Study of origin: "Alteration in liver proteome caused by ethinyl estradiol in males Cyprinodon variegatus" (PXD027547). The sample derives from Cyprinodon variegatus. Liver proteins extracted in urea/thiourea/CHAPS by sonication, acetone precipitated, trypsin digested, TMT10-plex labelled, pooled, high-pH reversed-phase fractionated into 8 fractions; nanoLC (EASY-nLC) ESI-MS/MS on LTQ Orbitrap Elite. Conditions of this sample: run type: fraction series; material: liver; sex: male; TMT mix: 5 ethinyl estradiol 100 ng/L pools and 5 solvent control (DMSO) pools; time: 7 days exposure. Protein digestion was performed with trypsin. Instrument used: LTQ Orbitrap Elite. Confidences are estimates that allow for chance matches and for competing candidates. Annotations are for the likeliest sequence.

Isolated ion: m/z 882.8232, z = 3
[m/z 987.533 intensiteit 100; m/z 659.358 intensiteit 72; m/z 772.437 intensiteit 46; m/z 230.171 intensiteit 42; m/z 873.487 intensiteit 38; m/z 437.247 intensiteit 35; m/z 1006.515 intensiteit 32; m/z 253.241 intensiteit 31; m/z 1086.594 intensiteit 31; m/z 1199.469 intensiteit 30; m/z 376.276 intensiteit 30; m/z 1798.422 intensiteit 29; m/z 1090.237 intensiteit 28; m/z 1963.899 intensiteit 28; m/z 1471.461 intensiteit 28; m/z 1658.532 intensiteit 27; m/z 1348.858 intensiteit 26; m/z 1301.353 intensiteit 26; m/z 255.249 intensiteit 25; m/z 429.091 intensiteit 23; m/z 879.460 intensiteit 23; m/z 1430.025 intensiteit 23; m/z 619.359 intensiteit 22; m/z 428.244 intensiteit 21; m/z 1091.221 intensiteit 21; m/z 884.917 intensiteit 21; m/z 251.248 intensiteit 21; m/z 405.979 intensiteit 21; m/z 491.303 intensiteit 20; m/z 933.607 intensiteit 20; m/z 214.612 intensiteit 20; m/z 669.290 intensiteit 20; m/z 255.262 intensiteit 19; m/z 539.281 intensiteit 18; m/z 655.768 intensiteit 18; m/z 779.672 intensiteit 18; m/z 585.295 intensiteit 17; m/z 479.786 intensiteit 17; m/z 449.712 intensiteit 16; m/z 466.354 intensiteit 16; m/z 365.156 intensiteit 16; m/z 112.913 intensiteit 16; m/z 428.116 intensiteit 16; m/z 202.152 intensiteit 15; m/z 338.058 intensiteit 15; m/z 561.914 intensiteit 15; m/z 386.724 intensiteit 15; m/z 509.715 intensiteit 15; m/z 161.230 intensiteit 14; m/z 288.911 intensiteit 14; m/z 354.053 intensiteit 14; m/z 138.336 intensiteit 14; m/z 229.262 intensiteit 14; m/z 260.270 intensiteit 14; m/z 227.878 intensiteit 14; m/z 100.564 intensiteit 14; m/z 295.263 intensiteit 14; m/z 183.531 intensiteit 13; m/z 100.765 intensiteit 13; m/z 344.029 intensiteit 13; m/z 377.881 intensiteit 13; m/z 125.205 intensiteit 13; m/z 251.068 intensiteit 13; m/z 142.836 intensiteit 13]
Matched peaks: 376.28 [y1 +K[+229.1629]] | 491.30 [y2 +D] | 619.36 [y3 +Q] | 1006.52 [y6 +QQM] | 659.36 [b4] | 772.44 [b5 +L] | 873.49 [b6 +T] | 987.53 [b7 +N] | 1086.59 [b8 +V] | 230.17 [intact tag]
Interpretation: [+229.1629]-SVQDLTNVVQTLLQQMQDK[+229.1629]
Assignment confidence: firm
PTMs: a TMT 6/10/11-plex tag on the N-terminus and a TMT 6/10/11-plex tag on K19; Calculated mass: 2645.4464 Da; Bond coverage: 9 of 18; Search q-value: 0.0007; Species: Cyprinodon variegatus